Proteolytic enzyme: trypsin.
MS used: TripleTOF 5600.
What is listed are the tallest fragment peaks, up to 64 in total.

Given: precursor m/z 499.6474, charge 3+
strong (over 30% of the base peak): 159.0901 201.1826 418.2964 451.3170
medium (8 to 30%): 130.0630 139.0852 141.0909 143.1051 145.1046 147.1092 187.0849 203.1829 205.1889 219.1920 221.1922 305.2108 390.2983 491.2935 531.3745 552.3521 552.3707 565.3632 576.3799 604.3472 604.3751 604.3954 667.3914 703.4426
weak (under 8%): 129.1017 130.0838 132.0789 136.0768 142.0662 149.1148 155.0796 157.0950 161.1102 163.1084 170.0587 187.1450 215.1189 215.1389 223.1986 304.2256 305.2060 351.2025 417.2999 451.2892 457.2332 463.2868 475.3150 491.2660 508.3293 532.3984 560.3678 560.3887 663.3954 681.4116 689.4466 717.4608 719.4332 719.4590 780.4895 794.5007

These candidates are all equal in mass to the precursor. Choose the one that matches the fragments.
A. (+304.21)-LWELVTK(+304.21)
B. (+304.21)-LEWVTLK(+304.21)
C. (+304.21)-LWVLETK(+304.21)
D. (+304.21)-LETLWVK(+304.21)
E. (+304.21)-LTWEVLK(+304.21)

C - (+304.21)-LWVLETK(+304.21). The number of matched b and y ions is 4 for A, 2 for B, 7 for C, 2 for D and 2 for E.

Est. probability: 85%
Other contenders: (+304.21)-LLWIDTK(+304.21), probability 10%
Labelled peaks for the leading candidate: 418.2964 -> b1, 159.0901 -> imm. W, 451.3170 -> y1, 604.3751 -> b2, 305.2108 -> intact tag, 703.4426 -> b3, 390.2983 -> a1, 552.3707 -> y2, 576.3799 -> a2, 681.4116 -> y3, 794.5007 -> y4, 663.3954 -> y3-H2O